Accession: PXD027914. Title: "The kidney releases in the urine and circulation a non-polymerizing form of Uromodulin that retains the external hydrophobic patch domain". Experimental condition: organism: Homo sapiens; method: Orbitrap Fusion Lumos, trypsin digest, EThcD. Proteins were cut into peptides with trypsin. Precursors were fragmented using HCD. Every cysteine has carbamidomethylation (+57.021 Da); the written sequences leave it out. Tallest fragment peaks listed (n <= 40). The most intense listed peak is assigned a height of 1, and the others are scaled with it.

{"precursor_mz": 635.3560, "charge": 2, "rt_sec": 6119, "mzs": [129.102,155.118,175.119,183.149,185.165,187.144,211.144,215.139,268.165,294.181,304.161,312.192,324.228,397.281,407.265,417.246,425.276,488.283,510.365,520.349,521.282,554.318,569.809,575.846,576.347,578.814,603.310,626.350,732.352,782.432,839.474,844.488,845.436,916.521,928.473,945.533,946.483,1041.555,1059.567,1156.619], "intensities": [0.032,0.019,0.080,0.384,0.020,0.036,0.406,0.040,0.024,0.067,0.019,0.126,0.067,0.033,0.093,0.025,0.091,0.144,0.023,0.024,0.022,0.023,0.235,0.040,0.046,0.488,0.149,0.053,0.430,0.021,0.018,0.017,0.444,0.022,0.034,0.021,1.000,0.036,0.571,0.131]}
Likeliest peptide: LPLTIEDALER, moderate, 75%; LPLTLEDALER, very weak, 25%
The sequence fits with Ile and with Leu.
Observed mass: 1268.697 Da
Peak assignments, taking the likeliest candidate: 175.12 y1, 183.15 a2, 187.14 int. LT-CO, 211.14 b2, 215.14 int. LT, 294.18 int. PLT-H2O, 304.16 y2, 312.19 int. PLT, 324.23 b3, 397.28 a4, 407.27 b4-H2O, 417.25 y3, 425.28 b4, 488.28 y4, 520.35 b5-H2O, 521.28 y9-H2O^2, 554.32 int. PLTIE, 569.81 y10-H2O^2, 578.81 y10^2, 603.31 y5, 626.35 parent-H2O^2, 732.35 y6, 782.43 b7, 845.44 y7, 928.47 y8-H2O, 946.48 y8, 1041.56 y9-H2O, 1059.57 y9, 1156.62 y10